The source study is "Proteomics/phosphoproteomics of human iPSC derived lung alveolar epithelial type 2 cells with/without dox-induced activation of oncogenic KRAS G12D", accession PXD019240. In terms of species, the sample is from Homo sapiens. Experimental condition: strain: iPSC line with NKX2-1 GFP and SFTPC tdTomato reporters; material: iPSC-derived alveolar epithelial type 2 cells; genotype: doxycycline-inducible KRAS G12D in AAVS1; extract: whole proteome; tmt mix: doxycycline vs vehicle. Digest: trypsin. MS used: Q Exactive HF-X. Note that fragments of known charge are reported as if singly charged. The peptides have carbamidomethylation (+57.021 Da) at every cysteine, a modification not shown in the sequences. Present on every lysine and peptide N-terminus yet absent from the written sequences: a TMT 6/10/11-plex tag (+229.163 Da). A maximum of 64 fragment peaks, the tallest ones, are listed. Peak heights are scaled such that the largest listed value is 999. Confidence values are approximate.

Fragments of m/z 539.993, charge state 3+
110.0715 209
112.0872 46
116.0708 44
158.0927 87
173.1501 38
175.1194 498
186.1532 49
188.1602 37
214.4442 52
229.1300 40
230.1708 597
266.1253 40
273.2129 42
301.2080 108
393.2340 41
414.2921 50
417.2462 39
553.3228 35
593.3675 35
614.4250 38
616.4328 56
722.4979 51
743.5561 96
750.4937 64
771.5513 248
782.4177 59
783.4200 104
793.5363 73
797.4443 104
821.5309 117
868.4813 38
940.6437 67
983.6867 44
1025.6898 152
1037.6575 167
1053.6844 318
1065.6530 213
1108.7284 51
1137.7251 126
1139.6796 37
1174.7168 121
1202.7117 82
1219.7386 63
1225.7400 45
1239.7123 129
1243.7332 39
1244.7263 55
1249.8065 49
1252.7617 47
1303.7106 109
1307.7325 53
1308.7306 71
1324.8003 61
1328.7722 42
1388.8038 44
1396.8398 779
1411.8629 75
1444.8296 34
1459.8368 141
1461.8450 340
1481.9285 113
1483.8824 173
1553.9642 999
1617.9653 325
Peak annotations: 175.12 is y(1); 553.32 is y(4); 797.44 is y(6); 868.48 is y(7); 1225.74 is y(8); 393.23 is b(1); 750.49 is b(2); 821.53 is b(3); 1065.65 is b(5); 1202.71 is b(6); 158.09 is y(1)-NH3; 722.50 is a(2); 793.54 is a(3); 1037.66 is a(5); 1174.72 is a(6); 1617.97 is prec; 110.07 is immonium H; 112.09 is immonium R-NH3; 230.17 is tag ion
Putative IDs:
#1 YKAPFHQLR (very high)
Chemical formula: C71[13C]8H122N18[15N]2O16
Calculated monoisotopic mass: 1616.9557 Da
Explained intensity: 35%
Backbone bonds with an ion: 6 of 8
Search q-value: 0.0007
Observed mass: 1616.957 Da